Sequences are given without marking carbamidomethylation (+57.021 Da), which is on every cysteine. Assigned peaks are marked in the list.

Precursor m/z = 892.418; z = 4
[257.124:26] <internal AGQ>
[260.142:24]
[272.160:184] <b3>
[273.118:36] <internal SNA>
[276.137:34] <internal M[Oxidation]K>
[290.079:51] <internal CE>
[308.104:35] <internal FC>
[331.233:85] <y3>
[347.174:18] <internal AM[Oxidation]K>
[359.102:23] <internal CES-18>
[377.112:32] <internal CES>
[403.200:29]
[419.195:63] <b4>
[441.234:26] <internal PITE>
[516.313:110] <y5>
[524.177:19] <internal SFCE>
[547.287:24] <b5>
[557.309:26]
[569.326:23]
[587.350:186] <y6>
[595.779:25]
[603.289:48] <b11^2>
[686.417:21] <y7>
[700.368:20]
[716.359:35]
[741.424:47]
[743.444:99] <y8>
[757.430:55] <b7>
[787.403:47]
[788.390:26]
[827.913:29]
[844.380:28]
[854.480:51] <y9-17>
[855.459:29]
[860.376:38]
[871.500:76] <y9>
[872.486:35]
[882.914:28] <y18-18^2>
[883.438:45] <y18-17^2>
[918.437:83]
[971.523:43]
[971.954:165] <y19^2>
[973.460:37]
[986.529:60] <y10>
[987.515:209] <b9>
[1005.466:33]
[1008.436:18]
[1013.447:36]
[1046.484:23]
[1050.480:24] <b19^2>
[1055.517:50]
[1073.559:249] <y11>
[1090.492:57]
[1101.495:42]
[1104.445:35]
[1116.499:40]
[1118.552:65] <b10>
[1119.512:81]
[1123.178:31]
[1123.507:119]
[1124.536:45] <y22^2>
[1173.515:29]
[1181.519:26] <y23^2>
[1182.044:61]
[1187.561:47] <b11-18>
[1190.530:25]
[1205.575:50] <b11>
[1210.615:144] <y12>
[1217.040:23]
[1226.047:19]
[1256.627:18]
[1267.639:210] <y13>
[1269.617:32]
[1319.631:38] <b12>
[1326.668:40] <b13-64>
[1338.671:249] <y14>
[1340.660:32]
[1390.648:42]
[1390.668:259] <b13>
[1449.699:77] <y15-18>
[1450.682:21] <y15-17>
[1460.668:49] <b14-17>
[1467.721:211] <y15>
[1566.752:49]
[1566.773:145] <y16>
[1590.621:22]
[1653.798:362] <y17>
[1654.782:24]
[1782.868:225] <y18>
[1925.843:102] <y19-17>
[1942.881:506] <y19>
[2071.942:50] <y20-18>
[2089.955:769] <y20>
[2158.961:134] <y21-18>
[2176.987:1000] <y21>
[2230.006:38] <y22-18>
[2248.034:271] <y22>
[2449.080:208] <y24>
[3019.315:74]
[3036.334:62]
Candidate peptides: {"SIAM[Oxidation]KPITEMSNASFCESVEAGHSDQGVAGQIAK": "fairly high"}
Elemental formula: C148H240N42O54S3
Calculated mass: 3565.6487 Da
Share of listed intensity explained: 81%
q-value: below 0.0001
Protein's organism: Sordaria macrospora
Precursor neutral mass: 3565.643 Da
Order not fixed by the main ion series: S1-A3, P6-I7, T8-E9, G30-Q31, I32-K34

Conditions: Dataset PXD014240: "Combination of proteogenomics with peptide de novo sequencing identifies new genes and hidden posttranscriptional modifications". The sample was sourced from Sordaria macrospora. Sample details: strain: R19027 (wild type); genotype: wild type; genome: PRJNA391581; material: mycelium; time: 7 days; medium: BMM liquid medium; method: trypsin digestion, pH 8. Protease for the digest: trypsin.